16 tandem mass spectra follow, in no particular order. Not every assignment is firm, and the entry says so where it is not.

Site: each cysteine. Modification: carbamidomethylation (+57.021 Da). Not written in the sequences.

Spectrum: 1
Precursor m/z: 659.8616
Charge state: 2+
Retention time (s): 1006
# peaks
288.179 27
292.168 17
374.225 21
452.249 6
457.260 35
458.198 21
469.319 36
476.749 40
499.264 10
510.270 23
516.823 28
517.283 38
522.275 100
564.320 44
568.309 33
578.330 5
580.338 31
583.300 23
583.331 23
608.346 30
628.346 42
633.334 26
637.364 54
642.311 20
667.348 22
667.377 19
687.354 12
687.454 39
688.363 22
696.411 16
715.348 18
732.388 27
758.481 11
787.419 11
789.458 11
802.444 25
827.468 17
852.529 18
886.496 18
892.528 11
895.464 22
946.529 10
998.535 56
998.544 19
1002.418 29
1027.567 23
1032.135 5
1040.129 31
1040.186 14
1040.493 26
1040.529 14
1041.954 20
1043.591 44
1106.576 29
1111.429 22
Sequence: no confident match

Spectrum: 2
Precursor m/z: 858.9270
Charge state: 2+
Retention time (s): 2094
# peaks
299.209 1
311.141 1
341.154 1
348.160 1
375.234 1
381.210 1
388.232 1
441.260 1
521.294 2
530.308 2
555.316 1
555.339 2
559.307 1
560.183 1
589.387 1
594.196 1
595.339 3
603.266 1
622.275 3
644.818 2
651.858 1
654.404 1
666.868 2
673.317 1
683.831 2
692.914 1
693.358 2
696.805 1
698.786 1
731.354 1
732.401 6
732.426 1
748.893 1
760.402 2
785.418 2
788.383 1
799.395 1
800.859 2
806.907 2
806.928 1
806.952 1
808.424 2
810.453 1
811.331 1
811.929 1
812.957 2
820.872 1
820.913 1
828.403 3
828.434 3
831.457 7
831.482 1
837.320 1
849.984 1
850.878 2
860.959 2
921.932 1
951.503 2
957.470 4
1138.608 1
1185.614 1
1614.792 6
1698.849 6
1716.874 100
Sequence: not identified

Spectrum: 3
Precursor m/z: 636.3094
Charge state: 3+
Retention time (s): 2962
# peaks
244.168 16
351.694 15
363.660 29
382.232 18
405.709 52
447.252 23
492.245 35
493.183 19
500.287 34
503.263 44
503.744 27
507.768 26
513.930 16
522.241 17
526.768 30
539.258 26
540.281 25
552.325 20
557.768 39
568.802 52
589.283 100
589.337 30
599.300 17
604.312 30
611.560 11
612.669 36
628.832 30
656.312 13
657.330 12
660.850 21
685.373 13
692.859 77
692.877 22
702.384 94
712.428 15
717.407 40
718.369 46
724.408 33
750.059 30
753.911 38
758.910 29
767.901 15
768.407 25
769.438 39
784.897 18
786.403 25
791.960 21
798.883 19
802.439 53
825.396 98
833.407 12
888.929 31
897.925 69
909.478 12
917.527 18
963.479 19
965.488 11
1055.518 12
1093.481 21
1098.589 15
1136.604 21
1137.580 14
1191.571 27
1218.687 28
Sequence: unidentified

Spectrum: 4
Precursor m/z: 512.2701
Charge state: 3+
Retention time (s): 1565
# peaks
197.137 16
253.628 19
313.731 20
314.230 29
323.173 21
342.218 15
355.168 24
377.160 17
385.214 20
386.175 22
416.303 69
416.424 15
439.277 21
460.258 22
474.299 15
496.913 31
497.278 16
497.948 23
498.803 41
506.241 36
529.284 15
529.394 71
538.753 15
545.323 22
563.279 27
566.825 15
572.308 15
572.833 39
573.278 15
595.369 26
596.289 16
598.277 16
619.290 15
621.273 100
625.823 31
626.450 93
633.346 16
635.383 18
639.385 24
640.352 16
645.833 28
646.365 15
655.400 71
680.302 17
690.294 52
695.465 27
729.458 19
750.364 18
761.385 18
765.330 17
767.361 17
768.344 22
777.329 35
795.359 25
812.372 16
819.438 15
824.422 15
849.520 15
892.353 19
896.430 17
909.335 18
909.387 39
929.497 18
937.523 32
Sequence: no peptide assigned

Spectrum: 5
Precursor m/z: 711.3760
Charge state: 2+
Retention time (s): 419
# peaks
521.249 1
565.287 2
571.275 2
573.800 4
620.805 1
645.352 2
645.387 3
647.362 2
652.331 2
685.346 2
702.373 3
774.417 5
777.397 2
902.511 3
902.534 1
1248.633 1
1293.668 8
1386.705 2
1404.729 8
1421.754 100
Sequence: no confident match

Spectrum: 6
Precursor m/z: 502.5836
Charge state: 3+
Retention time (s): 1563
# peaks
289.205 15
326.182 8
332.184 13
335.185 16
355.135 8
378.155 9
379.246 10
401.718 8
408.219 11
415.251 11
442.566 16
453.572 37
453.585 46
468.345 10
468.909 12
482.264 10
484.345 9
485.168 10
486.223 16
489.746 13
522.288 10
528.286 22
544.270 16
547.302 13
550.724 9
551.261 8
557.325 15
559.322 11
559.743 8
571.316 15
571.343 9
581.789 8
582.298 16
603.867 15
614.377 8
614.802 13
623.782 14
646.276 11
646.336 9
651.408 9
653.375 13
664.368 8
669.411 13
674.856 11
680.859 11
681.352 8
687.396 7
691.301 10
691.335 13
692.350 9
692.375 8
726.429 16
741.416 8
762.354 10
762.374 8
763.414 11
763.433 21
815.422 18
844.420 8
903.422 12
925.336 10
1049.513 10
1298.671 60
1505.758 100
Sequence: unassigned

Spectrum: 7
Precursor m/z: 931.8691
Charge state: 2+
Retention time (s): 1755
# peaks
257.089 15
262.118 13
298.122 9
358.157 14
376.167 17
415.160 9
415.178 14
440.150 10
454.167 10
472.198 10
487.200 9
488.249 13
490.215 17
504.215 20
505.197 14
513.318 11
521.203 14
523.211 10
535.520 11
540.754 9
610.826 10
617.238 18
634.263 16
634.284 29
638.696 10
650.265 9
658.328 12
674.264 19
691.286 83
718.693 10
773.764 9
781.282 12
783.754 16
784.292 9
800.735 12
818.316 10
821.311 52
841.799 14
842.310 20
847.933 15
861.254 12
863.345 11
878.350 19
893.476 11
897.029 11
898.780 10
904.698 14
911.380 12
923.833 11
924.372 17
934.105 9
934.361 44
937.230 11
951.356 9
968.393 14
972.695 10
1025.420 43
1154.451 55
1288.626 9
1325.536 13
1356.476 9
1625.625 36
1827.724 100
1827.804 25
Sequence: no peptide assigned

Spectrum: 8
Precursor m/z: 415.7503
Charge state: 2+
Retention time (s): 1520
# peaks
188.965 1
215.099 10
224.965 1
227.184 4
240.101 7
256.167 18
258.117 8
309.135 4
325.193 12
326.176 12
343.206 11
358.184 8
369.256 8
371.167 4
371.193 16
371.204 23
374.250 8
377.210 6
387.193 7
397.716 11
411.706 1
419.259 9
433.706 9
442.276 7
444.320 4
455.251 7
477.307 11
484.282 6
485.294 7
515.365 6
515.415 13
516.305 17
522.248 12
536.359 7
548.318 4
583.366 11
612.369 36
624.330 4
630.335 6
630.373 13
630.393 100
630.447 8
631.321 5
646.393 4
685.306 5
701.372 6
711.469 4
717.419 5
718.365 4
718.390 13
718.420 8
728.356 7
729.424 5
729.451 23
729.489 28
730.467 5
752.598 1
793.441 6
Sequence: TVDAALIK, 0.70
Peak labels:
387.19,b4
444.32,y4
515.37,y5
612.37,y6-18
630.37,y6
729.45,y7

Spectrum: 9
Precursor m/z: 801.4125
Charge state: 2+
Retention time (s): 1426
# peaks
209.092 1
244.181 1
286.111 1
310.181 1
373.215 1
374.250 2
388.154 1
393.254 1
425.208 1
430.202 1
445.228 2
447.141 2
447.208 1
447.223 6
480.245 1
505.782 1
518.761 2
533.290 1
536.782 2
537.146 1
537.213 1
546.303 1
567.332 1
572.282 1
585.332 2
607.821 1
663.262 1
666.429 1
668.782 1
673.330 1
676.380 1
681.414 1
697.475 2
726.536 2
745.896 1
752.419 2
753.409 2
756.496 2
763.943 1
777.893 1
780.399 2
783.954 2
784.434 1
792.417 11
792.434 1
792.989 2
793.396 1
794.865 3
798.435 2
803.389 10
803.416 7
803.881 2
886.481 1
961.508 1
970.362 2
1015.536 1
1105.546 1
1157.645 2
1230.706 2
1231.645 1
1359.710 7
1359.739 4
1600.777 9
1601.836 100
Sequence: EIEAETNRLVGENK, 0.30
Peak labels:
425.21,b4-18
447.22,y4
792.42,prec-18^2
798.44,y7-17
1359.71,y12

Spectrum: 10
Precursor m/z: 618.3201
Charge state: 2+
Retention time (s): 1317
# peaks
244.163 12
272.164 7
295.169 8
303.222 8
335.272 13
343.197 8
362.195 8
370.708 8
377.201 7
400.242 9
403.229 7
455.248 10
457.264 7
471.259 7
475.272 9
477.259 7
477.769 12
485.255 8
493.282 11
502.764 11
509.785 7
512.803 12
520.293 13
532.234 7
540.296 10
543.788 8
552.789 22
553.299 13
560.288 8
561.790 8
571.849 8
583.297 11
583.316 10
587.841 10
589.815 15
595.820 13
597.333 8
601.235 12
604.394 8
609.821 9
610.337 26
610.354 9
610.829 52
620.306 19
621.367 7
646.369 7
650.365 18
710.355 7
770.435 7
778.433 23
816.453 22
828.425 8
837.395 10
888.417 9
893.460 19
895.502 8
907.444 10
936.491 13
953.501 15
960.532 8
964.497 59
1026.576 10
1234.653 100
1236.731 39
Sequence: unassigned

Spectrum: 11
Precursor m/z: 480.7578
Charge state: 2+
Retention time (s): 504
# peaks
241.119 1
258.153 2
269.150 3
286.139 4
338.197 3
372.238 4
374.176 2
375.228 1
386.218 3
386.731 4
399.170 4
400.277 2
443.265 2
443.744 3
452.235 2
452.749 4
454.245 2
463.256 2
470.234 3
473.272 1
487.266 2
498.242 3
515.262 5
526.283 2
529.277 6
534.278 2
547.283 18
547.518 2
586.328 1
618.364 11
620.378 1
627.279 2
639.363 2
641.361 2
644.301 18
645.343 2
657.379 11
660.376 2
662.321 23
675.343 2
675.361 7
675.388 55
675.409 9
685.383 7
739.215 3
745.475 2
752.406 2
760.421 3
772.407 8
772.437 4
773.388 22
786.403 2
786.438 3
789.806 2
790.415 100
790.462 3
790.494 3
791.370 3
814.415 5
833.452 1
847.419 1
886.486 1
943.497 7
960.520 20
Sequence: GIDGSRVEK, 0.85
Chemical formula: C39H69N13O15; Mass error: -2.7 ppm; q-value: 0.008; Stretches of unproven order: G1-I2, S5-R6, V7-E8
Peak labels:
286.14,b3
338.20,y6^2
375.23,y3
443.74,y8-17^2
618.36,y5
657.38,y6-18
675.39,y6
772.41,y7-18
773.39,y7-17
790.42,y7
814.42,b8
960.52,prec

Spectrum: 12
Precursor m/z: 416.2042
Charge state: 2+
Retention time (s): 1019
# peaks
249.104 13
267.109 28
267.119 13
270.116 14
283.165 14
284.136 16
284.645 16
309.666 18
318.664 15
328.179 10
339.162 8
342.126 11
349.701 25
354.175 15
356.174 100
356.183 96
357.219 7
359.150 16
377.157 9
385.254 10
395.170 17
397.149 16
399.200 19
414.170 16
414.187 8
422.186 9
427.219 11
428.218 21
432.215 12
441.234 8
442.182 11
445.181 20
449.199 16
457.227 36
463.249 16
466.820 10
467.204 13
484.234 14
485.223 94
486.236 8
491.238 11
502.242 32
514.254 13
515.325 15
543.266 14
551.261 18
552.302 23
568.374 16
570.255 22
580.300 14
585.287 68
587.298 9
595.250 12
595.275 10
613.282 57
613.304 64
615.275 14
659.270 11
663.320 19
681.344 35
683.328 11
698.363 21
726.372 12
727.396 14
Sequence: not identified

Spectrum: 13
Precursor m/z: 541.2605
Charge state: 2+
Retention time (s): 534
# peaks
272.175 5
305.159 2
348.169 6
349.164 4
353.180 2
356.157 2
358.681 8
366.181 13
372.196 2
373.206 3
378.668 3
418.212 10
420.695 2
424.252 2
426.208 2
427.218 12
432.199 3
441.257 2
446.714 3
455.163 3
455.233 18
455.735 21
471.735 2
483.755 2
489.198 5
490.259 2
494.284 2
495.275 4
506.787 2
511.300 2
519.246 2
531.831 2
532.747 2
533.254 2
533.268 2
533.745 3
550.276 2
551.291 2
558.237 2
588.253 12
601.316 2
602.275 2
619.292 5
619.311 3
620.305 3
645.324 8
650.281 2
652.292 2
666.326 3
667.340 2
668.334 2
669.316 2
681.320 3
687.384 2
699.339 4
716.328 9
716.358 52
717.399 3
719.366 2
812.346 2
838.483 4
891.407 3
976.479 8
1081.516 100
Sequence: DIHPSHYGR, 0.55
Peak labels:
348.17,b3-18
358.68,y6^2
366.18,b3
483.76,y8^2
602.28,y5-17
669.32,b6-18
716.36,y6

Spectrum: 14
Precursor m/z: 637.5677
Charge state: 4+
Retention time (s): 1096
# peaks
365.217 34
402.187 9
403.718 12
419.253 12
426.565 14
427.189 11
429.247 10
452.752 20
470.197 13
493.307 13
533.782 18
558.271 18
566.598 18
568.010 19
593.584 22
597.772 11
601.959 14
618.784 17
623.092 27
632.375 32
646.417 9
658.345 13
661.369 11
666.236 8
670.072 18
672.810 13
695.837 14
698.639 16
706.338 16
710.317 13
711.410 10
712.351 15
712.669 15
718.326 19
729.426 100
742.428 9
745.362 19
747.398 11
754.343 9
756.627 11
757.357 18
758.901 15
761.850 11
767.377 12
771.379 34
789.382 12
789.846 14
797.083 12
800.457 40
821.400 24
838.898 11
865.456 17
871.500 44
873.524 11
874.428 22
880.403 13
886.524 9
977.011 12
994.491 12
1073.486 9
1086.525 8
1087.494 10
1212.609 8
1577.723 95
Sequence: not identified

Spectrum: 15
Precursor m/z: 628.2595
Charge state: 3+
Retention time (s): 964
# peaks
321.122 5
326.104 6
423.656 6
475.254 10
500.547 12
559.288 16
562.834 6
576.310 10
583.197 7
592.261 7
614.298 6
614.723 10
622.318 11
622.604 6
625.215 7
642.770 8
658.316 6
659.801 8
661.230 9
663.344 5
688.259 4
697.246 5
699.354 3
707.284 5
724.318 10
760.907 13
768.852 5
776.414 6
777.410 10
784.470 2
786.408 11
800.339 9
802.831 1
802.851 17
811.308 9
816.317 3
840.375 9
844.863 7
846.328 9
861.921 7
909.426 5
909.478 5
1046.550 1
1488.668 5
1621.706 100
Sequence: CTSSENCHMISTYHR, 0.35
Peak labels:
321.12,a3
659.80,y10^2
661.23,b6-18
724.32,y11^2
776.41,y6
802.83,y13-17^2
846.33,b14-17^2
1621.71,y13

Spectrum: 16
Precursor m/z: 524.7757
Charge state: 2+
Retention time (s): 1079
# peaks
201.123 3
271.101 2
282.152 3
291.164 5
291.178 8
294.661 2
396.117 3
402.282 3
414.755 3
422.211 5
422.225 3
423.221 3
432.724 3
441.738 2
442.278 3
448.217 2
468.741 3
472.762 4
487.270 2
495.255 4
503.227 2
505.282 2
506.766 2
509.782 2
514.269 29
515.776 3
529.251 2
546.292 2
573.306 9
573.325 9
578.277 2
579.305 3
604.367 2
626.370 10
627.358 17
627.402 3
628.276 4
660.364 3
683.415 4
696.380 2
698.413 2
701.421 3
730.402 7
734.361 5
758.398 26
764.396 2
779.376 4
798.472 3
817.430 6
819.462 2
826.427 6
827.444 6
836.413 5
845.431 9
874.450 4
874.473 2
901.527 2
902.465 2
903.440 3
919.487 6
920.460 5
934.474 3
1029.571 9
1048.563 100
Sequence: LREDIMSGK, 0.55
Peak labels:
291.16,y3
422.21,y4
423.22,b7^2
514.27,b4
515.78,prec-18^2
627.36,b5
730.40,a6
758.40,b6
779.38,y7
817.43,a7
845.43,b7
902.47,b8
1048.56,prec

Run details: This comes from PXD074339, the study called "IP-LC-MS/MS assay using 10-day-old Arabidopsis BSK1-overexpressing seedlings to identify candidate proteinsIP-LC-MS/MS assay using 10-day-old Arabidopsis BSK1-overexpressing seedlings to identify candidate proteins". Species: Arabidopsis thaliana. enzyme=trypsin. Data were collected with CID fragmentation on timsTOF Pro.